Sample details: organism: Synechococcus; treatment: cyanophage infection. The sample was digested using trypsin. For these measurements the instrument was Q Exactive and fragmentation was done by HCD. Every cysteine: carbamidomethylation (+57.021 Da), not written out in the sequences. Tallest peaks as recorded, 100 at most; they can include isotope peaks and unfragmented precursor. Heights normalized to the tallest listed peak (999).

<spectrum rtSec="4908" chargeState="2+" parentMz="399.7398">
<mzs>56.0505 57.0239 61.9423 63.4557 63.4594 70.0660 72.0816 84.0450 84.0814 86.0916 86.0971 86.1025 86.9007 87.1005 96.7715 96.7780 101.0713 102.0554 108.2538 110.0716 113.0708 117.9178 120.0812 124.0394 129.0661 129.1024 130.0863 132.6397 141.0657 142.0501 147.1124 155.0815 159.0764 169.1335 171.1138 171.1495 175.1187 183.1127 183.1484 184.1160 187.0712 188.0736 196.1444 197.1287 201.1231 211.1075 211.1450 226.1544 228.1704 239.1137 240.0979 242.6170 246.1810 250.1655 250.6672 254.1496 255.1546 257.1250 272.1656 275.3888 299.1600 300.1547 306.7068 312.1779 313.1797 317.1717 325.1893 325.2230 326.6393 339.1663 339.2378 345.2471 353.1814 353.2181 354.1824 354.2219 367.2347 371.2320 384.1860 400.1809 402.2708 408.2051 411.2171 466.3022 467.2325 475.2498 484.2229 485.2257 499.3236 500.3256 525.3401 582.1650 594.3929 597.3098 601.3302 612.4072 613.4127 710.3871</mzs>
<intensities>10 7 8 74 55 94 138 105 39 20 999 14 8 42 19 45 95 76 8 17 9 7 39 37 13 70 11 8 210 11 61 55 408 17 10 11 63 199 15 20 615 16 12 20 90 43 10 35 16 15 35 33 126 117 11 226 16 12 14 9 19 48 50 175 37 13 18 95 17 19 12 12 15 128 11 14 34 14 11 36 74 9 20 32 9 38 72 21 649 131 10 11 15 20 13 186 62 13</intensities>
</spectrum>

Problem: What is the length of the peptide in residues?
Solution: 8 amino acid residues.

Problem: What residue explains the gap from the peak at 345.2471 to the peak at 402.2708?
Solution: Gap 57.0237: glycine (G), residue mass 57.0215.

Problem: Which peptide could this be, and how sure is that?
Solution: GELPGVVK
Conf.: secure, 99%
Could also be: nothing close

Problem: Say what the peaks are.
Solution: y1 = 147.1124, y2 = 246.1810, y3 = 345.2471, y4 = 402.2708, y5 = 499.3236, y5^2+ = 250.1655, y6 = 612.4072, y6^2+ = 306.7068, y7^2+ = 371.2320, b2 = 187.0712, b3 = 300.1547, y1-18 = 129.1024, y1-17 = 130.0863, y2-18 = 228.1704, a2 = 159.0764, int. PG = 155.0815, int. LP-28 = 183.1484, int. LP = 211.1450, int. PGV = 254.1496, int. PGVV = 353.2181, int. LPGV = 367.2347, immonium P = 70.0660, immonium V = 72.0816, immonium E-18 = 84.0450, immonium K-17 = 84.0814, immonium L/I = 86.0971, immonium E = 102.0554, immonium L/I iso1 = 87.1005, b2 iso1 = 188.0736, y5^2+ iso1 = 250.6672, int. PGV iso1 = 255.1546, int. PGVV iso1 = 354.2219, y5 iso1 = 500.3256, y6 iso1 = 613.4127

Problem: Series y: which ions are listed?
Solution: y1, y2, y3, y4, y5, y6 and y7.

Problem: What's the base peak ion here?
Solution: What appears at m/z 86.0971 is immonium L/I, namely the immonium ion of leucine or isoleucine.

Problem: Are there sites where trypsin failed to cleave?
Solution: None present.

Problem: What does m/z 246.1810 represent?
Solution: m/z 246.1810, ion y2, the last 2 residues (VK), charge 1+.